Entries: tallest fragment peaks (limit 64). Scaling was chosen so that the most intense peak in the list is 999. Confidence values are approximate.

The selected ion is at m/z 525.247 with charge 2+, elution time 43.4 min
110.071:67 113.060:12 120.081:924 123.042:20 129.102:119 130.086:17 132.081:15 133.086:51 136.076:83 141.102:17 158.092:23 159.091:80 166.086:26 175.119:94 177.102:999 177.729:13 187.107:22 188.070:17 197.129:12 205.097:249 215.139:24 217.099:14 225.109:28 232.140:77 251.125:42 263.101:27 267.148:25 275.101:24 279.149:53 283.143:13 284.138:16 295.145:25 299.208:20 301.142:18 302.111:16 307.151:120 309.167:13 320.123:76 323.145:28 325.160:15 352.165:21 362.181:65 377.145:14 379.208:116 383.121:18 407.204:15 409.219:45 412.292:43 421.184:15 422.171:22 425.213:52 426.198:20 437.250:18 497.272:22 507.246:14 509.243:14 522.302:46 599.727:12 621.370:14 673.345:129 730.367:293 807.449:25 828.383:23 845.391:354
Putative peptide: GFDGFFFGR
ID confidence: 99%
Next best: nothing close
Modifications: none
Calculated monoisotopic mass: 1048.4767 Da
From protein: Lysosomal alpha-mannosidase (MAN2B1, O00754)
Protein positions: 212-220
Explained peaks:
* 177.102 = a2
* 120.081 = immonium F
* 845.391 = y7
* 730.367 = y6
* 205.097 = b2
* 673.345 = y5
* 379.208 = y3
* 175.119 = y1
* 232.140 = y2
* 320.123 = b3
* 362.181 = y3-NH3
* 263.101 = int(FD)
* 267.148 = int(FF-CO)
* 295.145 = int(FF)
* 158.092 = y1-NH3
* 352.165 = int(GFF)
* 302.111 = b3-H2O
* 377.145 = b4

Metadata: Biological source: Homo sapiens. Sample conditions: material: urine; clinical group: healthy; extract: protein fraction (ultrafiltration retentate, digested); fraction: fraction 6; method: LC-MS/MS, Q Exactive. How were the ions fragmented? By HCD.